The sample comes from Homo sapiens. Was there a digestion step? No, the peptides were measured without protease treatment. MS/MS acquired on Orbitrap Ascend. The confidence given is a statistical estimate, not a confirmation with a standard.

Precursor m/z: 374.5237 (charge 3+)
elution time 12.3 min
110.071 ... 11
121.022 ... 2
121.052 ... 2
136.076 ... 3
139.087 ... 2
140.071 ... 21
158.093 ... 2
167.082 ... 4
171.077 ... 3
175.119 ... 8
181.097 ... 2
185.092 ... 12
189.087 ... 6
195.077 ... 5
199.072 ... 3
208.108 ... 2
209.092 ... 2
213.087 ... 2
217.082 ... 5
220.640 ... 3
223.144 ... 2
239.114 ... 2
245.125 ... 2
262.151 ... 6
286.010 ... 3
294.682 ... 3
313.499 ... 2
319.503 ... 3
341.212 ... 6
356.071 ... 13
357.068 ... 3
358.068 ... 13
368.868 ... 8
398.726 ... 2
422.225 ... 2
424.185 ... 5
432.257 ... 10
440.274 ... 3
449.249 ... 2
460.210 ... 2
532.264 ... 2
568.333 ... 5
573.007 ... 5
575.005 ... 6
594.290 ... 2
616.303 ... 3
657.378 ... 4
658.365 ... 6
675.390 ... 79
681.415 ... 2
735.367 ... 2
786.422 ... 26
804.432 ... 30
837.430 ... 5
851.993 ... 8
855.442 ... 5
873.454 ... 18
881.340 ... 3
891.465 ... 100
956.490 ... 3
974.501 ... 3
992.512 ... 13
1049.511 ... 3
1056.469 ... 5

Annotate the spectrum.
175.12 is y1 +R, 262.15 is y2 +S, 432.26 is y4 +GI, 294.68 is y5²⁺ +R, 675.39 is y6 +S, 804.43 is y7 +E, 891.47 is y8 +S, 992.51 is y9 +T, 158.09 is y1-NH3, 245.13 is y2-NH3, 657.38 is y6-H2O, 658.37 is y6-NH3, 786.42 is y7-H2O, 873.45 is y8-H2O, 974.50 is y9-H2O, 213.09 is b2-H2O, 171.08 is TS-H2O internal, 189.09 is TS internal, 199.07 is SE-H2O internal, 217.08 is SE internal

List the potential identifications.
ETSESRGISR
Match confidence: 99%

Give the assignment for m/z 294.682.
What appears at m/z 294.682 is y5²⁺, namely the last 5 residues (RGISR), charge 2+.

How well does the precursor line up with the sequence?
Error +1.8 ppm vs. calculated m/z 374.5230.

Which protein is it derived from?
Band 4.1-like protein 2 (EPB41L2, O43491), residues 67 to 76.

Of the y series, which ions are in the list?
y1, y2, y4, y5, y6, y7, y8 and y9.